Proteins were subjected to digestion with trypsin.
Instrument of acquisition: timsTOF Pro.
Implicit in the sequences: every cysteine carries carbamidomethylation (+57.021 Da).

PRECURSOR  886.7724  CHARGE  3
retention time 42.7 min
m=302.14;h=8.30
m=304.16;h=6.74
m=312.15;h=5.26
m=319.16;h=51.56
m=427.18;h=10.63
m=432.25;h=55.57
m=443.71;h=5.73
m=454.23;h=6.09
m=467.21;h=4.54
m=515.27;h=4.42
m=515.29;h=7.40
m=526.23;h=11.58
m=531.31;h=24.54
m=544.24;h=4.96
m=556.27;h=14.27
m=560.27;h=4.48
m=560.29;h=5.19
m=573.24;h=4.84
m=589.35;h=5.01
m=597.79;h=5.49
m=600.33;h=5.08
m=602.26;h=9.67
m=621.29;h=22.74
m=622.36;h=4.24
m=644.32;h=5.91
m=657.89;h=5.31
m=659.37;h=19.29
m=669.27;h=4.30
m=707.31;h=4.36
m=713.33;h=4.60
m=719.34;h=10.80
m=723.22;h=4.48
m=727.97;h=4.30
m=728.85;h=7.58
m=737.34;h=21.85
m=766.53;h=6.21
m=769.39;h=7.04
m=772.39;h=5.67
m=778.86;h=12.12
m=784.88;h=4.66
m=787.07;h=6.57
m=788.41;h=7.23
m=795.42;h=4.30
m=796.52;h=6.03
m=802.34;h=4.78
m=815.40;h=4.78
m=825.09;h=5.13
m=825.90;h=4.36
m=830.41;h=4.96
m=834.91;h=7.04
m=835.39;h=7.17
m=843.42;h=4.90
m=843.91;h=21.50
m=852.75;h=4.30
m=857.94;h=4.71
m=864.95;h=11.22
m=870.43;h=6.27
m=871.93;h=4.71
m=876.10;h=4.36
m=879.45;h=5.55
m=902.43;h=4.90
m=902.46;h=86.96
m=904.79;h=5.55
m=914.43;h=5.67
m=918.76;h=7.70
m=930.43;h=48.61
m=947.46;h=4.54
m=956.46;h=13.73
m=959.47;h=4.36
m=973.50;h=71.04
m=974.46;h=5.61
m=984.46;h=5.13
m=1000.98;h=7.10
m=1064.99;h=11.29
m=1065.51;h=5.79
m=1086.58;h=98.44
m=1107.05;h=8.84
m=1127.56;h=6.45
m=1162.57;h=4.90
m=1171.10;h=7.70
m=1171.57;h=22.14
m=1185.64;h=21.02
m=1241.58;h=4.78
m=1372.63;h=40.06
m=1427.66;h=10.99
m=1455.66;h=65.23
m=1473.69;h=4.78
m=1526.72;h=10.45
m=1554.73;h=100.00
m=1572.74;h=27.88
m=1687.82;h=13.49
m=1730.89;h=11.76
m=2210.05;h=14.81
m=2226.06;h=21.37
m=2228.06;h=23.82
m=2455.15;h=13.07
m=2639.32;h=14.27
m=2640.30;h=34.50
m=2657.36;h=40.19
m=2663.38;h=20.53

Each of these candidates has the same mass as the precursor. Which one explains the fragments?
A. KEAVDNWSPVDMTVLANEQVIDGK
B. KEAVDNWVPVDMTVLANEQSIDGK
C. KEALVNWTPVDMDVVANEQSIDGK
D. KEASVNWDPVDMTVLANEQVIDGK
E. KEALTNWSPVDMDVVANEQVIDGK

D - KEASVNWDPVDMTVLANEQVIDGK. The b and y ions that match come to 19 for A, 4 for B, 3 for C, 21 for D and 9 for E.

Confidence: 99%
Interpreted peaks: 319.16 y3, 432.25 y4, 531.31 y5, 659.37 y6, 788.41 y7, 902.46 y8, 973.50 y9, 1086.58 y10, 1185.64 y11, 864.95 y16^2+, 515.29 b5, 815.40 b7, 930.43 b8, 1241.58 b11, 621.29 b11^2+, 1372.63 b12, 1473.69 b13, 737.34 b13^2+, 1572.74 b14, 843.42 b15^2+, 2455.15 b22, 302.14 y3-NH3, 956.46 y9-NH3, 2226.06 y20-NH3, 312.15 b3-NH3, 1455.66 b13-H2O, 1554.73 b14-H2O, 834.91 b15-NH3^2+, 870.43 b16-NH3^2+, 2210.05 b20-NH3, 544.24 int(PVDMT)